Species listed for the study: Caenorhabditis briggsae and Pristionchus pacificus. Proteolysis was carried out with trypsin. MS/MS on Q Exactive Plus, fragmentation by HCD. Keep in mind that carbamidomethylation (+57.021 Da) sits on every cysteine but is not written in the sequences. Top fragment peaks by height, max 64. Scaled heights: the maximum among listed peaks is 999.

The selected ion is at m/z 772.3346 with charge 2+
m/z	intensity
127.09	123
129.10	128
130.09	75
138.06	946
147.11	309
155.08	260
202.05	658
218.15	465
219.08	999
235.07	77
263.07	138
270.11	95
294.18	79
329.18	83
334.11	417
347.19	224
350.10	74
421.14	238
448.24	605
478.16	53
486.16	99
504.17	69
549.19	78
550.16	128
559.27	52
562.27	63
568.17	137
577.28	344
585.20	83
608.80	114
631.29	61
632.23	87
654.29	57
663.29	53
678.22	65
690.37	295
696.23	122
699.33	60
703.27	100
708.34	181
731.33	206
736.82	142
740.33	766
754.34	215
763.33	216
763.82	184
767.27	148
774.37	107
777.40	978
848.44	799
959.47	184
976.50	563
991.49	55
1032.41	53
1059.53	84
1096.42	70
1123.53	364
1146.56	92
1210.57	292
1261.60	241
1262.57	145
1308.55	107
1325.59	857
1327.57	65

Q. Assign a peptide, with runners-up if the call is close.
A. {"AM[+15.9949]DSM[+15.9949]QASLETEAK": 0.99}

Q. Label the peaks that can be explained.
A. y1-H2O (129.10), y1-NH3 (130.09), y1 (147.11), b2-CH4SO (155.08), y2 (218.15), b2 (219.08), int(SM[+15.9949]) (235.07), int(M[+15.9949]D) (263.07), b3-CH4SO (270.11), y3-H2O (329.18), b3 (334.11), y3 (347.19), int(M[+15.9949]DS) (350.10), b4 (421.14), y4 (448.24), int(DSM[+15.9949]Q) (478.16), b5-CH4SO (504.17), b5-H2O (550.16), y5-H2O (559.27), y10 2+ (562.27), b5 (568.17), y5 (577.28), b6-CH4SO (632.23), y12-H2O 2+ (654.29), y12 2+ (663.29), y6 (690.37), b6 (696.23), y13 2+ (736.82), parent-CH4SO 2+ (740.33), parent-H2O 2+ (763.33), parent-NH3 2+ (763.82), b7 (767.27), y7 (777.40), y8 (848.44), y9-NH3 (959.47), y9 (976.50), y10-CH4SO (1059.53), b10 (1096.42), y10 (1123.53), y11-CH4SO (1146.56), y11 (1210.57), y12-CH4SO (1261.60), y12-NH3 (1308.55), y12 (1325.59)

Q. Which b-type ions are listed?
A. b2, b3, b4, b5, b6, b7 and b10.

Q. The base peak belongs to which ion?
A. m/z: 219.08 | Ion: b2 | Description: the first 2 residues (AM), charge 1+

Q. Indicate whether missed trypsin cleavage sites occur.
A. None were missed.

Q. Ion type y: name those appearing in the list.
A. y1, y2, y3, y4, y5, y6, y7, y8, y9, y10, y11, y12 and y13.